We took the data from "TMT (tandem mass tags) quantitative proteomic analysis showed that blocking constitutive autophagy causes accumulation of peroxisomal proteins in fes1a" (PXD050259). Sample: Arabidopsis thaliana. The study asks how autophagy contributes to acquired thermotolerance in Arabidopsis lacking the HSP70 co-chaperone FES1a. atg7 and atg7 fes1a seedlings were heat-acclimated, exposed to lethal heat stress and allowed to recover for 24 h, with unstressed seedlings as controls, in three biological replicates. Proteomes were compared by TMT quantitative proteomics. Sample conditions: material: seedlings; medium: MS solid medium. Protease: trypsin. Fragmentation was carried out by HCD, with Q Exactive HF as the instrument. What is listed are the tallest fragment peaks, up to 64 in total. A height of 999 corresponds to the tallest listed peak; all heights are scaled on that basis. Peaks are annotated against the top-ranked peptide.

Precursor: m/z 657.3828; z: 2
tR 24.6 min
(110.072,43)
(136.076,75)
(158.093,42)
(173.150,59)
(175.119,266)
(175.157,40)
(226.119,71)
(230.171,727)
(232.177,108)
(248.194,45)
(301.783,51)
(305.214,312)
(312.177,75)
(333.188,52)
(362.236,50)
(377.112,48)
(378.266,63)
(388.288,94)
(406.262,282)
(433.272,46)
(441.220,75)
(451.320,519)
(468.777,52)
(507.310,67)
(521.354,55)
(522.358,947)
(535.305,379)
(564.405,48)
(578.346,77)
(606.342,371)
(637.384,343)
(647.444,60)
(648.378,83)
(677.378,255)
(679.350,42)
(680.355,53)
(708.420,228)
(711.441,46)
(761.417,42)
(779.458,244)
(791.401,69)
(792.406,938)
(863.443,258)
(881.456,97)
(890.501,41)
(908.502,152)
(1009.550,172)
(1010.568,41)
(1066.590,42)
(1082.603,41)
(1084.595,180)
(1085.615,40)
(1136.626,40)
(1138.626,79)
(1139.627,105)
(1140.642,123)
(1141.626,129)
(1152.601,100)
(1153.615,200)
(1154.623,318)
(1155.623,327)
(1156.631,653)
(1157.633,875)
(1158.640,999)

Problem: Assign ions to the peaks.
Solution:
451.320: y1
522.358: y2
637.384: y3
708.420: y4
779.458: y5
908.502: y6
406.262: b1
535.305: b2
606.342: b3
677.378: b4
792.406: b5
863.443: b6
378.266: a1
507.310: a2
578.346: a3
648.378: precursor-H2O(2+)
305.214: whole tag

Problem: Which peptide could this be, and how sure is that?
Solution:
- (tmtpro)-TEAADAK(tmtpro) (near certain, 99%)

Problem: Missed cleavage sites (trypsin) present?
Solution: Zero missed sites.